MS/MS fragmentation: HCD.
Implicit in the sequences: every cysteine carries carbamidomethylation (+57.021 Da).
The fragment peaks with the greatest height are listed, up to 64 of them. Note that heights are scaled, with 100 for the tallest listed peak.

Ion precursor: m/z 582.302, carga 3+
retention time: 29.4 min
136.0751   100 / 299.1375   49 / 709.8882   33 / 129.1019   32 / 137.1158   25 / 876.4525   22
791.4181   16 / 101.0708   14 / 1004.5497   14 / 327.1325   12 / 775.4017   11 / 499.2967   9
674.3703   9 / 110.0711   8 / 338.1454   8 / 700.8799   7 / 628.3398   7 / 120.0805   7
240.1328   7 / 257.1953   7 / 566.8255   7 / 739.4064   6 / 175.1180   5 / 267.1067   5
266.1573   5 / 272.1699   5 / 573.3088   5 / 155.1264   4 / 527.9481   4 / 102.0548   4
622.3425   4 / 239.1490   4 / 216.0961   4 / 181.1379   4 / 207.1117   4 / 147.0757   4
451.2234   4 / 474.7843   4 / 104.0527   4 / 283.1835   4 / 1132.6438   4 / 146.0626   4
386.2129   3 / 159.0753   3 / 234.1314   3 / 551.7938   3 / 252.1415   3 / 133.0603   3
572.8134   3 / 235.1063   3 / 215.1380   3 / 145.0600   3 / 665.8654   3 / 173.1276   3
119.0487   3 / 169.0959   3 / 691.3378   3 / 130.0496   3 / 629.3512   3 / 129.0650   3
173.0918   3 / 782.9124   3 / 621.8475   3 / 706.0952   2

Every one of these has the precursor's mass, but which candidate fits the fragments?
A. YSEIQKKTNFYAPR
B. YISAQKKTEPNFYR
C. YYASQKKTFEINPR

YYASQKKTFEINPR (C).

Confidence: confident, 99%
Assigned peaks:
101.0708,Q immonium
102.0548,E immonium
120.0805,F immonium
136.0751,Y immonium
159.0753,int(AS)
175.1180,y1
207.1117,int(YA-28)
216.0961,int(SQ)
235.1063,int(YA)
257.1953,int(KK)
272.1699,y2
299.1375,a2
327.1325,b2
386.2129,y3
499.2967,y4
527.9481,y13^3
566.8255,y9^2
621.8475,y10-18^2
622.3425,y10-17^2
628.3398,y5
674.3703,y11^2
700.8799,y12-18^2
709.8882,y12^2
775.4017,y6
782.9124,y13-17^2
791.4181,y13^2
876.4525,y7
1004.5497,y8
1132.6438,y9